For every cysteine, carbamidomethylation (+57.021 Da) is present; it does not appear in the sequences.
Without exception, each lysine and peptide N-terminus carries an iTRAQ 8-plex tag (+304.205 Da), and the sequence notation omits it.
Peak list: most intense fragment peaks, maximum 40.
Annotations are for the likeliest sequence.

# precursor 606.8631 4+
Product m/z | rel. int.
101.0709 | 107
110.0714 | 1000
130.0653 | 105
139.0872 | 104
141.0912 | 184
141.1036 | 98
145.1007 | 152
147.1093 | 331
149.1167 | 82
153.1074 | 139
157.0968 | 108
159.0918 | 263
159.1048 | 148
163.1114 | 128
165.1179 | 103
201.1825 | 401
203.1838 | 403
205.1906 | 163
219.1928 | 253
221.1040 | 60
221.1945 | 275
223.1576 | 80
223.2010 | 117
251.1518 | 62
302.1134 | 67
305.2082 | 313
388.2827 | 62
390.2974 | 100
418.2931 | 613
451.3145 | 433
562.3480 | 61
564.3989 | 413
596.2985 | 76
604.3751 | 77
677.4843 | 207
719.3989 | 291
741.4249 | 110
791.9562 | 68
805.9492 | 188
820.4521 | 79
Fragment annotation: 451.3145 is y1 +K; 564.3989 is y2 +L; 677.4843 is y3 +L; 418.2931 is b1 +I; 604.3751 is b2 +W; 719.3989 is b3 +D; 820.4521 is b4 +T; 741.4249 is b7^2 +TQK; 805.9492 is b8^2 +E; 390.2974 is a1; 302.1134 is WD internal; 562.3480 is KE internal; 101.0709 is imm. Q; 110.0714 is imm. H; 159.0918 is imm. W; 305.2082 is cleaved tag
Best match: IWDTTQKEHLLK (firm)
Mods: only the fixed ones
Monoisotopic mass: 2423.4305 Da
Bond coverage: 9 of 11
Precursor neutral mass: 2423.423 Da
Stretches of unproven order: T5-K7

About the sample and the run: Sample: Capra hircus. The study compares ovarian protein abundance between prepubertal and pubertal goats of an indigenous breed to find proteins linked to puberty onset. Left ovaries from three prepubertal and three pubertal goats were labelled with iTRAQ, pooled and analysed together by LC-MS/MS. Recorded for this sample: strain: Anhui white goat; material: ovary; itraq mix: prepubertal and pubertal ovaries. The protease used was trypsin. Acquisition instrument: Q Exactive HF.